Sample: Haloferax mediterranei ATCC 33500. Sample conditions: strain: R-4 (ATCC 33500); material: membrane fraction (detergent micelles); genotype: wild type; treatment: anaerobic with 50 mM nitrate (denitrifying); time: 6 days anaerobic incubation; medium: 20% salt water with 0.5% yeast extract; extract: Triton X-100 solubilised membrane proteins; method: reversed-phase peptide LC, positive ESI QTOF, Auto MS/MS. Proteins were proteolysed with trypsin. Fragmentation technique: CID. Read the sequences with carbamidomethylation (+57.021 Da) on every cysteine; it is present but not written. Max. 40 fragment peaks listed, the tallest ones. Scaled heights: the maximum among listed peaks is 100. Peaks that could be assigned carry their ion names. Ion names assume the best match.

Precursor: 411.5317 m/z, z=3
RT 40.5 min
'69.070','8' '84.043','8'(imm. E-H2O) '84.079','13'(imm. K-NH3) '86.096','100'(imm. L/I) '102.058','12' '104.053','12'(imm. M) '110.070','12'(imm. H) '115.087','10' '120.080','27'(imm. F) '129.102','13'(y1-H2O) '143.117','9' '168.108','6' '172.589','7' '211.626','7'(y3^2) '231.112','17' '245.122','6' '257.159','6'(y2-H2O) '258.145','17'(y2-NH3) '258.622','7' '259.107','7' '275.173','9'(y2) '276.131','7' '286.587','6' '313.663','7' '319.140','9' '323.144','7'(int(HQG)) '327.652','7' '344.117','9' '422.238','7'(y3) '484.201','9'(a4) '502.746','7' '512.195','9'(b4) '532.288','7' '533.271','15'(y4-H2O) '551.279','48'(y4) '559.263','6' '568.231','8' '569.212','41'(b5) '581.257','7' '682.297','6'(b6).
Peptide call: [+27.9949]-SMHQGIEFQK (moderate, 70%); else S[+27.9949]MHQGIEFQK (very low, 15%); else something else (very low, 15%)
Localization is not certain.
Species: Haloferax mediterranei